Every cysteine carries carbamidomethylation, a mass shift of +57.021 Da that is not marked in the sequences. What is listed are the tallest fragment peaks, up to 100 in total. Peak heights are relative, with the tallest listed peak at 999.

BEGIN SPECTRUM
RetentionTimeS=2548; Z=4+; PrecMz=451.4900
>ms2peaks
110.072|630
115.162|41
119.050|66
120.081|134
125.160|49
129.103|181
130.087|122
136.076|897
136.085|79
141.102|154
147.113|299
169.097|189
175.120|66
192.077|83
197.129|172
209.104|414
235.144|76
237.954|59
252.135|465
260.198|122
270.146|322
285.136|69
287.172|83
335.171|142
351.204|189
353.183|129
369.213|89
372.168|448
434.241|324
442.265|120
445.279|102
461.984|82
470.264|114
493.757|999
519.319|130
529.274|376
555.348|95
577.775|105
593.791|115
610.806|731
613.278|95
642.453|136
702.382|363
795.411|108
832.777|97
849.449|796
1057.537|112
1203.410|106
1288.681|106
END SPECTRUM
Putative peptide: VPATTLYAHFEQANIK
Chance of being right: 99%
Close rivals: none
PTMs: none
Elemental formula: C83H127N21O24
Calculated mass: 1801.9363 Da
Error: -3.0 ppm
Protein match: Nucleoporin p54 (NUP54, Q7Z3B4)
Residues: 256-271
Precursor neutral mass: 1801.931 Da
Stretches of unproven order: V1-P2, A3-T4, A13-N14
Fragment annotation: {"y(1)": 147.113, "y(2)": 260.198, "y(4)": 445.279, "y(5)²⁺": 287.172, "y(6)": 702.382, "y(7)": 849.449, "y(8)²⁺": 493.757, "y(9)": 1057.537, "y(9)²⁺": 529.274, "y(9)³⁺": 353.183, "y(10)²⁺": 610.806, "b(2)": 197.129, "b(4)": 369.213, "b(5)": 470.264, "y(1)-H2O": 129.103, "y(1)-NH3": 130.087, "y(14)-NH3²⁺": 795.411, "b(4)-H2O": 351.204, "a(5)": 442.265, "int. PA-CO": 141.102, "int. PA": 169.097, "int. AH": 209.104, "int. PAT-H2O": 252.135, "int. PAT": 270.146, "int. HF": 285.136, "int. YAH": 372.168, "Imm-H": 110.072, "Imm-F": 120.081, "Imm-Y": 136.076}

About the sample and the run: Organism(s): Homo sapiens. Protein cleavage by trypsin. Ion dissociation was performed by HCD.